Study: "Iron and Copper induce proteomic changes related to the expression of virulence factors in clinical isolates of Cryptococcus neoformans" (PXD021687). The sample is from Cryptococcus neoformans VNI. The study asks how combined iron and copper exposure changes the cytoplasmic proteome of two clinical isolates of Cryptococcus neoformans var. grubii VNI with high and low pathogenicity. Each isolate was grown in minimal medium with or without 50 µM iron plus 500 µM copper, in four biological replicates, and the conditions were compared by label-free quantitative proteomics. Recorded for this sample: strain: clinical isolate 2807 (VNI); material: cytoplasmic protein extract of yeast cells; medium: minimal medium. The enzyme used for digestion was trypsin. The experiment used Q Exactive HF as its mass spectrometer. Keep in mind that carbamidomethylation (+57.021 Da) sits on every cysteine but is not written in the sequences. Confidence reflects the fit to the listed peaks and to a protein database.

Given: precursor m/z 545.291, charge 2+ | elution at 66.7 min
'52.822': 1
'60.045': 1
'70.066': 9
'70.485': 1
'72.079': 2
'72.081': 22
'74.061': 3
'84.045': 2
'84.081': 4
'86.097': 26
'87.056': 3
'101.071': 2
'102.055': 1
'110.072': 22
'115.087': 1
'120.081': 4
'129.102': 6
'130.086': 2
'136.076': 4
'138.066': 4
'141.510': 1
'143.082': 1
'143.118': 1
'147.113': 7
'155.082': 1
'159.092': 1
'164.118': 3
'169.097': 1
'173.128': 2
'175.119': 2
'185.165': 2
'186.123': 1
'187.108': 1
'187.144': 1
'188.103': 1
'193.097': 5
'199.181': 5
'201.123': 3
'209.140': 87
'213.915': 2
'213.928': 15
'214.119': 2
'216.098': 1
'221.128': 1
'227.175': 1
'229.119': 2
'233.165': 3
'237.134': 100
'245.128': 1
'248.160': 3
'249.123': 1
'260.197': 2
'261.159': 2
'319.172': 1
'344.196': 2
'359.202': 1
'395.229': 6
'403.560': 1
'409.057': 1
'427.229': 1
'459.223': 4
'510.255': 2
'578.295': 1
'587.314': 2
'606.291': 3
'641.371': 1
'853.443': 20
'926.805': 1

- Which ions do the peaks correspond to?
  {"P immonium": 70.066, "V immonium": 72.081, "T immonium": 74.061, "K-NH3 immonium": 84.081, "H immonium": 110.072, "F immonium": 120.081, "y1-H2O": 129.102, "y1-NH3": 130.086, "y1": 147.113, "a2": 209.140, "int. FT-CO": 221.128, "b2": 237.134, "int. PF": 245.128, "y2": 248.160, "int. FT": 249.123, "int. VPF": 344.196, "y3": 395.229, "y7++": 427.229, "int. PFVD": 459.223, "y4": 510.255, "int. PFVDF": 606.291, "y7": 853.443}

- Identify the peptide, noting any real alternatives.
  HVPFVDFTK
P(correct): 0.99

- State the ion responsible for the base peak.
  m/z 237.134 is labelled b2, which refers to the first 2 residues (HV), charge 1+.